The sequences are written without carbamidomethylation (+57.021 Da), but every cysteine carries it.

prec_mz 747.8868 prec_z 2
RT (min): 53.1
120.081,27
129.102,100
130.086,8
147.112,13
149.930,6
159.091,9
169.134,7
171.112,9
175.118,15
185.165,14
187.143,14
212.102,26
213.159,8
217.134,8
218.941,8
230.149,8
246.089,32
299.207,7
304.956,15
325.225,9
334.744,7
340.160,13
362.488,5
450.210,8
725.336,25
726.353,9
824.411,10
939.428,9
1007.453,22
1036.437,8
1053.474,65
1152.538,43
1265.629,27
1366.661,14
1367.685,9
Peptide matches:
1. KTIVNDVFQGSMR (0.99)
Molecular formula: C64H107N19O20S
Mass error: -4.7 ppm
Share of listed intensity explained: 47%
Backbone bonds with an ion: 9 of 12
Protein: Ubiquitin carboxyl-terminal hydrolase 39 (Usp39, Q3TIX9)
Taxon: Mus musculus
Measured neutral mass: 1493.759 Da
Fragment ions:
1053.474	y9
1152.538	y10
120.081	imm F
1265.629	y11
725.336	y6
175.118	y1
185.165	internal IV-CO
1366.661	y12
824.411	y7
325.225	b3-H2O
939.428	y8
230.149	b2
1036.437	y9-NH3
450.210	y4
213.159	internal IV

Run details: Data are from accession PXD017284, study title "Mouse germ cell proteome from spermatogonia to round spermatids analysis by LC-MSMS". The sample is from Mus musculus. Lysis in urea/thiourea/SDS buffer, DTT reduction, IAM alkylation, trypsin digestion; high-pH reversed-phase fractionation into five fractions; Ultimate 3000 nanoLC with Q Exactive HF data-dependent MS/MS. The sample: material: male germ cells; fraction: fraction 5. Proteins were digested with trypsin. Fragment spectra were generated by HCD and measured on Q Exactive HF.